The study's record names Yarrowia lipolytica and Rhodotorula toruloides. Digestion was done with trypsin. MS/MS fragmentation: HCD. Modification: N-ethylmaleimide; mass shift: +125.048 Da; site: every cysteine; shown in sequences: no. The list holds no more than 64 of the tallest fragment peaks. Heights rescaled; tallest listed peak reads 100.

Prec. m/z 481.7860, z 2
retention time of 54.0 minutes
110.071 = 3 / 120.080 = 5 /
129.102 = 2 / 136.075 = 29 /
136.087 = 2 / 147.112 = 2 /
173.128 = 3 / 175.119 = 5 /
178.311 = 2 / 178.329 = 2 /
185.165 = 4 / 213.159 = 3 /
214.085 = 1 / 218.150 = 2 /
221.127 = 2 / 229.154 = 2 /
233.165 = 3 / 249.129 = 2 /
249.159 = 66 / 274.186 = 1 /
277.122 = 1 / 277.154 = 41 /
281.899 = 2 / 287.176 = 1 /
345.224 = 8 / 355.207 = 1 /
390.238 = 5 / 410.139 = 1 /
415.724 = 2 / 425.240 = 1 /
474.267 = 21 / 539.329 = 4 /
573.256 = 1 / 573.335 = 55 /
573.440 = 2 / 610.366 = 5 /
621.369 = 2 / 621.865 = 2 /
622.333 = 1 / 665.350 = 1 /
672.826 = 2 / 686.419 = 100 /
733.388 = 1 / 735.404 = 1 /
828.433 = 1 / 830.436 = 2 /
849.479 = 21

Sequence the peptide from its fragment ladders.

The precursor m/z of 481.7860 at charge 2+ translates to a neutral mass of 961.557 Da.

y-ion series, C-terminus onward, starting at 19.018 (water plus a proton):
y1 175.119: +156.101 = R
y2 274.186: +99.067 = V
y3 345.224: +71.038 = A
y4 474.267: +129.043 = E
y5 573.335: +99.068 = V
y6 686.419: +113.084 = L/I
y7 849.479: +163.060 = Y
End of the y ladder to MH+: 113.09 = L/I

b ladder as read from the N-terminus, with a proton (1.007) as the base:
b2 277.154: +276.147 = maybe L/I + Y; order not shown
b3 390.238: +113.084 = L/I

We match the spectrum to LYIVEAVR, calculated mass 961.560 Da. The mass differences alone cannot distinguish L from I.

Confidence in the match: 0.99
Interpreted peaks: y1 +R = 175.119 | y2 +V = 274.186 | y3 +A = 345.224 | y4 +E = 474.267 | y5 +V = 573.335 | y6 +I = 686.419 | y7 +Y = 849.479 | y7++ = 425.240 | b2 +LY = 277.154 | b3 +I = 390.238 | a2 = 249.159 | internal IV-CO = 185.165 | internal IV = 213.159 | immonium Y = 136.075